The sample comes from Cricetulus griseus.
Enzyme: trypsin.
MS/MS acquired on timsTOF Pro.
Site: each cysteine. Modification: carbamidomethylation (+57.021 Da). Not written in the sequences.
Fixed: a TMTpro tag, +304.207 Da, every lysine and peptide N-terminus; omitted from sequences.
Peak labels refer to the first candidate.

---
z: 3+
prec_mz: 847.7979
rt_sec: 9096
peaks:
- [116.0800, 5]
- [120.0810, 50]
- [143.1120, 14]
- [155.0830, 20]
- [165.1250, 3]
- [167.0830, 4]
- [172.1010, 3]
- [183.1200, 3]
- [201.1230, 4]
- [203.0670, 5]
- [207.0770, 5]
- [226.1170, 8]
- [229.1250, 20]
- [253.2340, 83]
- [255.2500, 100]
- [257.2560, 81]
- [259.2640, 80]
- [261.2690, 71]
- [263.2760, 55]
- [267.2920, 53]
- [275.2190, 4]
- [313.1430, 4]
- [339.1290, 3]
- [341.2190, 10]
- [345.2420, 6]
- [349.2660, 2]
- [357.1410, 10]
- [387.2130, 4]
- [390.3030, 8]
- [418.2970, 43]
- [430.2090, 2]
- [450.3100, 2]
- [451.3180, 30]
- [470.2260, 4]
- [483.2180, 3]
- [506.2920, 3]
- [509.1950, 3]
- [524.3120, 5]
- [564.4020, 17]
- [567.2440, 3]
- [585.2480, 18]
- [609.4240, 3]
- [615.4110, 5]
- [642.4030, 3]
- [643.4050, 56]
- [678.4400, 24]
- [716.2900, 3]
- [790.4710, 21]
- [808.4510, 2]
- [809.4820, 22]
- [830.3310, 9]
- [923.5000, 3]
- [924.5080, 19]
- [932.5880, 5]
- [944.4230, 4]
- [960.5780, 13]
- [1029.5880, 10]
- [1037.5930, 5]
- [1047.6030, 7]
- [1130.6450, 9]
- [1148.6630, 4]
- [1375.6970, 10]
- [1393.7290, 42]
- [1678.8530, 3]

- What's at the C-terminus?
  Residue: lysine (K).

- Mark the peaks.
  [(120.0810, "immonium F"), (357.1410, "PGSD internal"), (390.3030, "a1"), (418.2970, "b1"), (430.2090, "PQFG internal"), (451.3180, "y1"), (564.4020, "y2"), (585.2480, "PGSDLD internal"), (615.4110, "a3"), (643.4050, "b3"), (678.4400, "y3"), (790.4710, "b4"), (809.4820, "y4"), (924.5080, "y5"), (932.5880, "a6"), (960.5780, "b6"), (1029.5880, "b7-H2O"), (1037.5930, "y6"), (1047.6030, "b7"), (1130.6450, "b8-H2O"), (1148.6630, "b8"), (1375.6970, "y10-H2O"), (1393.7290, "y10")]

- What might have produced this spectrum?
  LPQFGISTPGSDLDMNIK
Confidence: 99%
Competing matches: n/a

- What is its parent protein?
  Neuroblast differentiation-associated protein AHNAK isoform X20 (Ahnak, A0A9J7GVT0), residues 5088 to 5105; it is shared, with other genes numbering 1.

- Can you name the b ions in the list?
  b1, b3, b4, b6, b7 and b8.

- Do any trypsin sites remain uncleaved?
  No missed sites.

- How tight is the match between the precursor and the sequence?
  The error is -3.4 ppm relative to the theoretical m/z of 847.8008.